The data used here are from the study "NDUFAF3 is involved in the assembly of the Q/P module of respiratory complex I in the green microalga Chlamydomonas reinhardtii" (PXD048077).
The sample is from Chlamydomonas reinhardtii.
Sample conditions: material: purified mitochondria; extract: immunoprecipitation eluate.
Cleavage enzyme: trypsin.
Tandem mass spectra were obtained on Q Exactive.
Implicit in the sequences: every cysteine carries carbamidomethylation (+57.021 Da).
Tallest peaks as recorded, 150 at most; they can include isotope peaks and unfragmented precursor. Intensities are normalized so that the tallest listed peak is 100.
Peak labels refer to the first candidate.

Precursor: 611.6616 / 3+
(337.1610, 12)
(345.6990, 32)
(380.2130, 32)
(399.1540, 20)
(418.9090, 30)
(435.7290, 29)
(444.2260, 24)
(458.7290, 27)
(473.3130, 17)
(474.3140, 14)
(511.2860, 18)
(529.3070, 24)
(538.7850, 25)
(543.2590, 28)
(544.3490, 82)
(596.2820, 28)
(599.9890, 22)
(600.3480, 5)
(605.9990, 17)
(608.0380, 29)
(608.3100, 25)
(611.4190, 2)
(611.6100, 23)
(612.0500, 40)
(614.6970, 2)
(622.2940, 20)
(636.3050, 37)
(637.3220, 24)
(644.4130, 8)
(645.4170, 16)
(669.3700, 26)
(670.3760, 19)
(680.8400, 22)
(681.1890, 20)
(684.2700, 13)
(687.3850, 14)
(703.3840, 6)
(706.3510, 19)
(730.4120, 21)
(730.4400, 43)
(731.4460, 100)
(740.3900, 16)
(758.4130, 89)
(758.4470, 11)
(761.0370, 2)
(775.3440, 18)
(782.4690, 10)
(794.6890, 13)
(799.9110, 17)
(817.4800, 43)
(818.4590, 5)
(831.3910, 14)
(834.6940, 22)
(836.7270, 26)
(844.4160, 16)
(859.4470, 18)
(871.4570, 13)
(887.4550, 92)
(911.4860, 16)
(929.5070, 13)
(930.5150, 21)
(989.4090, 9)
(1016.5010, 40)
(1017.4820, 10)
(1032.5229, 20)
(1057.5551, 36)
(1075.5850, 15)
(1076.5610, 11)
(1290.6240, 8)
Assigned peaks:
444.2260 → b9^2
473.3130 → y4
529.3070 → b5
543.2590 → b11-18^2
544.3490 → y5
600.3480 → b6
605.9990 → precursor-17^3
608.3100 → y12-18^2
636.3050 → b13-18^2
669.3700 → b7-18
670.3760 → b7-18 isotope
680.8400 → b14^2
687.3850 → b7
730.4400 → y7
758.4130 → b8
817.4800 → y8
887.4550 → b9
929.5070 → y9-17
1016.5010 → b10
1057.5551 → y10-18
1075.5850 → y10
Match: LRTSAASAEESSVANLVK
Probability: 99%
Elemental formula: C76H133N23O29; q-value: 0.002; Protein match: Uncharacterized protein (CHLRE_02g079800v5, A0A2K3E0I6); Location: 19-36; Measured neutral mass: 1831.963 Da; Cleavage: one end was not made by the enzyme; Residues whose order the peaks leave open: L1-A5, S12-V13, N15-K18